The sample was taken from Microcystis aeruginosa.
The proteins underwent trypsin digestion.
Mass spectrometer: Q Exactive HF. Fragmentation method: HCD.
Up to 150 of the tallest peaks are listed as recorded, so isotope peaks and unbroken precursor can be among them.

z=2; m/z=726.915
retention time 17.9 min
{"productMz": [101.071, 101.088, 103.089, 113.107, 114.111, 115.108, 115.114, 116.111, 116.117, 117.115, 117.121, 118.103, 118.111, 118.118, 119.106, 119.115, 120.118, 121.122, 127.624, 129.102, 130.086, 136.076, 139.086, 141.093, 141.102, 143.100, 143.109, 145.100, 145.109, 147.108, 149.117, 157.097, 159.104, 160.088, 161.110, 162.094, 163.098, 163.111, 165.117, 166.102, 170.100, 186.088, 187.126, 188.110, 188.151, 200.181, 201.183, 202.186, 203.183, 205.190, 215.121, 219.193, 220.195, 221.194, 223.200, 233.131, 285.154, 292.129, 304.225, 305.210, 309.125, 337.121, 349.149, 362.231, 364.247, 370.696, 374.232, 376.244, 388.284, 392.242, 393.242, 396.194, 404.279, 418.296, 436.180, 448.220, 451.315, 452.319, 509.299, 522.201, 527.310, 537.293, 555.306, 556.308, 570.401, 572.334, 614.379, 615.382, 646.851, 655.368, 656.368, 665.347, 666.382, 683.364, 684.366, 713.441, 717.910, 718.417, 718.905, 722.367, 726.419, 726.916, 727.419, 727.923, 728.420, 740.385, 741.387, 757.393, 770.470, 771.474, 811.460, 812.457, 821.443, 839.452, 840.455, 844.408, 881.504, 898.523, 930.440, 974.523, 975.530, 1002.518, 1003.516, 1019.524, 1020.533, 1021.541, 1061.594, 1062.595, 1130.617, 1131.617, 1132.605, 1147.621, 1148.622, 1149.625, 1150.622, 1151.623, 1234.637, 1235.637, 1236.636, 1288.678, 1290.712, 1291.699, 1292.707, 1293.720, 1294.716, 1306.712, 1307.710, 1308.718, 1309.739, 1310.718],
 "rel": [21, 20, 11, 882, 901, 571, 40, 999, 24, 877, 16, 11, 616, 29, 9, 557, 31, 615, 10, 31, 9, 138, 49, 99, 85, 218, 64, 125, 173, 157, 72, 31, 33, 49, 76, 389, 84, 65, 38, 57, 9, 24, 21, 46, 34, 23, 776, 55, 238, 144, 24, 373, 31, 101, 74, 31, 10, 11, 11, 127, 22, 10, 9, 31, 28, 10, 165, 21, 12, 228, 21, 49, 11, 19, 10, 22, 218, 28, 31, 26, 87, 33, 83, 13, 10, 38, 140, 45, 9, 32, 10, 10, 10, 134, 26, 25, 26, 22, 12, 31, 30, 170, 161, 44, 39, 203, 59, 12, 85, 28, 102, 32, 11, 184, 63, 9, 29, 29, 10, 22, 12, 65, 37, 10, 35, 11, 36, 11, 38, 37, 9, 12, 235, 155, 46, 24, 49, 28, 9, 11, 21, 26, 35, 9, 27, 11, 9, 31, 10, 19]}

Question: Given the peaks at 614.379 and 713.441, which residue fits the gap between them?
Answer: That is a gap of 99.062, so it matches valine (V) (residue mass 99.068).

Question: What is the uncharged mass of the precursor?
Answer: 1451.815 Da = 2 × (m/z − 1.00728).

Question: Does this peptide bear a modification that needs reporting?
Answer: Yes. On the peptide: an iTRAQ 8-plex tag on the N-terminus and an iTRAQ 8-plex tag on K7.

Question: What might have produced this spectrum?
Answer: (itraq8)-SYQGVYK(itraq8)
Probability correct: 99%
Not ruled out: nothing close

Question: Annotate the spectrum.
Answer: {"116.111": "reporter ion", "114.111": "reporter ion", "113.107": "reporter ion", "117.115": "reporter ion", "118.111": "reporter ion", "121.122": "reporter ion", "115.108": "reporter ion", "119.115": "reporter ion", "392.242": "b_1", "451.315": "y_1", "740.385": "b_4", "839.452": "b_5", "726.916": "parent++", "727.419": "parent++ isotope", "614.379": "y_2", "136.076": "immonium Y", "683.364": "b_3", "305.210": "cleaved tag", "811.460": "a_5", "527.310": "a_2", "770.470": "y_4", "555.306": "b_2", "1002.518": "b_6", "840.455": "b_5 isotope", "741.387": "b_4 isotope", "615.382": "y_2 isotope", "727.923": "parent++ 2nd isotope", "115.114": "reporter ion", "728.420": "parent++ 3rd isotope", "1003.516": "b_6 isotope", "1061.594": "y_6", "537.293": "b_2-H2O", "655.368": "a_3", "812.457": "a_5 isotope", "120.118": "reporter ion", "722.367": "b_4-H2O", "118.118": "reporter ion", "898.523": "y_5", "881.504": "y_5-NH3", "364.247": "a_1", "771.474": "y_4 isotope", "452.319": "y_1 isotope", "684.366": "b_3 isotope", "717.910": "parent-H2O++", "713.441": "y_3", "116.117": "reporter ion", "974.523": "a_6", "448.220": "int. YQGV", "718.417": "parent-H2O++ isotope", "393.242": "b_1 isotope", "101.071": "immonium Q", "117.121": "reporter ion", "556.308": "b_2 isotope", "975.530": "a_6 isotope", "118.103": "reporter ion", "821.443": "b_5-H2O", "1062.595": "y_6 isotope", "656.368": "a_3 isotope", "665.347": "b_3-H2O", "285.154": "int. QGV", "119.106": "reporter ion", "349.149": "int. YQG"}

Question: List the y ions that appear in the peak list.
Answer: y1, y2, y3, y4, y5 and y6.

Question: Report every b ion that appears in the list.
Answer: b1, b2, b3, b4, b5 and b6.